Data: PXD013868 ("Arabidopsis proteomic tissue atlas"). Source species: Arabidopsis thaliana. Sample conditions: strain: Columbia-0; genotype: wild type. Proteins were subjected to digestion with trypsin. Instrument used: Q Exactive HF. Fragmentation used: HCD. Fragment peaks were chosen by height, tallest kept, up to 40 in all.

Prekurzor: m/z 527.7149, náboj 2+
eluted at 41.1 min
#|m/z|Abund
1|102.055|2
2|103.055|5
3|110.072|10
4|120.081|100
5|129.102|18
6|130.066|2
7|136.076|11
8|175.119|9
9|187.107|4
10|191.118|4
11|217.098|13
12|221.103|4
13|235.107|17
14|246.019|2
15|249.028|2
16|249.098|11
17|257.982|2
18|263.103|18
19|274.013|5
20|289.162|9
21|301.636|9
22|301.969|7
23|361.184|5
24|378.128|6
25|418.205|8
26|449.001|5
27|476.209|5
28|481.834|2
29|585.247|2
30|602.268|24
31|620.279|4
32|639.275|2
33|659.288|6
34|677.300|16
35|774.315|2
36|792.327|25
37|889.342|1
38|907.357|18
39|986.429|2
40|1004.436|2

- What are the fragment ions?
  175.119,y1 +R
289.162,y2 +N
418.205,y3 +E
620.279,y4 +W[Oxidation]
677.300,y5 +G
792.327,y6 +D
907.357,y7 +D
263.103,b2 +FD
378.128,b3 +D
602.268,y4-H2O
301.636,y4-H2O^2
659.288,y5-H2O
774.315,y6-H2O
889.342,y7-H2O
235.107,a2
102.055,Imm-E
120.081,Imm-F

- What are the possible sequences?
  FDDGW[Oxidation]ENR [good, 90%]

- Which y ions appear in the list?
  y1, y2, y3, y4, y5, y6 and y7.

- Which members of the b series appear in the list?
  b2 and b3.

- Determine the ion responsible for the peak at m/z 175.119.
  m/z 175.119 is assigned as y1, that is, the last residue (R), charge 1+.